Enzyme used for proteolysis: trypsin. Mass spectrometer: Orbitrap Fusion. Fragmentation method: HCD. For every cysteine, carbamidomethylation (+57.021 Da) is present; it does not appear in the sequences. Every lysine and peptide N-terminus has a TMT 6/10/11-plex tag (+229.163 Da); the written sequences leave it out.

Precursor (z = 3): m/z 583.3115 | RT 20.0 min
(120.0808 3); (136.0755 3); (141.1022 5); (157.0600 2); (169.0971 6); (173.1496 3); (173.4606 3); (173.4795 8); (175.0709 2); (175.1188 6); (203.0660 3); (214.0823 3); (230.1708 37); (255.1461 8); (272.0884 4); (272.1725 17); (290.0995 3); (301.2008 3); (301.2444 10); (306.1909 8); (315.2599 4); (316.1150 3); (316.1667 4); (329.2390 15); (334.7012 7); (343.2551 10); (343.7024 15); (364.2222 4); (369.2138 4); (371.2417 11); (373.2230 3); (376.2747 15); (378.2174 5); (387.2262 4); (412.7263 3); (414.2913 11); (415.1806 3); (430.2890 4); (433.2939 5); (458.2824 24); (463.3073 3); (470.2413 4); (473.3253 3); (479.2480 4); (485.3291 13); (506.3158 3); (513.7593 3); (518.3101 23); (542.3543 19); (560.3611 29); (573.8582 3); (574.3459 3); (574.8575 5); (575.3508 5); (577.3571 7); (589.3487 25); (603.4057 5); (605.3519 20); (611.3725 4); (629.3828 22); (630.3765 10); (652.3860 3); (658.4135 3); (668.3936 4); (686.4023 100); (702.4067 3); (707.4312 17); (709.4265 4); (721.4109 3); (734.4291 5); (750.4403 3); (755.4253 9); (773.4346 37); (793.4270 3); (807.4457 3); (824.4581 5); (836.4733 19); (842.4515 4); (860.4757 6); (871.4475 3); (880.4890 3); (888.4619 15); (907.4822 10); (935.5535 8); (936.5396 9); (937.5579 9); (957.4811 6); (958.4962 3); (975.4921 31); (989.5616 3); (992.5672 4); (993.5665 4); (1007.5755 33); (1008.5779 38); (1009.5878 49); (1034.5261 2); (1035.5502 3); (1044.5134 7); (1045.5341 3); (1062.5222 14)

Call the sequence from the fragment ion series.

Converting the precursor at m/z 583.3115 (3+) to neutral mass gives 1746.913 Da.

We read the y series from the C-terminus, starting from water plus a proton (19.018):
y1 175.1188: +156.1010 = R
y2 272.1725: +97.0537 = P
y3 371.2417: +99.0692 = V
y4 518.3101: +147.0684 = F
y5 589.3487: +71.0386 = A
y(n) 888.4619: +299.1132 = a gap, not read here
What is left from the last y ion to MH+: 859.46 = a gap, not read here

From a start of one proton (1.007), the b ions read from the N-terminal end:
b1 343.2551: +342.2478 = L/I with the terminal +229.16
b2 414.2913: +71.0362 = A
b3 485.3291: +71.0378 = A
b4 542.3543: +57.0252 = G
b5 629.3828: +87.0285 = S
b6 686.4023: +57.0195 = G
b7 773.4346: +87.0323 = S
b8 860.4757: +87.0411 = S
b9 975.4921: +115.0164 = D
b10 1062.5222: +87.0301 = S

The complement of y 589.3487 lies 97.06 from b 1062.5222: P

Match = LAAGSGSSDSPAFVPR, mass (calc.) = 1746.910 Da. The ladders do not distinguish L from I.

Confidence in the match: high
Interpreted peaks:
y1+	175.1188
y2+	272.1725
y3+	371.2417
y4+	518.3101
y5+	589.3487
y6++	343.7024
y7++	387.2262
y8+	888.4619
b1+	343.2551
b2+	414.2913
b3+	485.3291
b4+	542.3543
b5+	629.3828
b6+	686.4023
b7+	773.4346
b8+	860.4757
b9+	975.4921
b10+	1062.5222
y2-NH3+	255.1461
y7-H2O++	378.2174
y8-NH3+	871.4475
y9-H2O++	479.2480
b5-H2O+	611.3725
b6-H2O+	668.3936
b7-H2O+	755.4253
b8-H2O+	842.4515
b9-H2O+	957.4811
b10-H2O+	1044.5134
a1+	315.2599
a6+	658.4135
internal PA-CO	141.1022
internal SS-H2O	157.0600
internal PA	169.0971
internal SS	175.0709
internal SD	203.0660
internal SSD-H2O	272.0884
internal SSD	290.0995
internal PAF	316.1667
imm. F	120.0808
tag ion	230.1708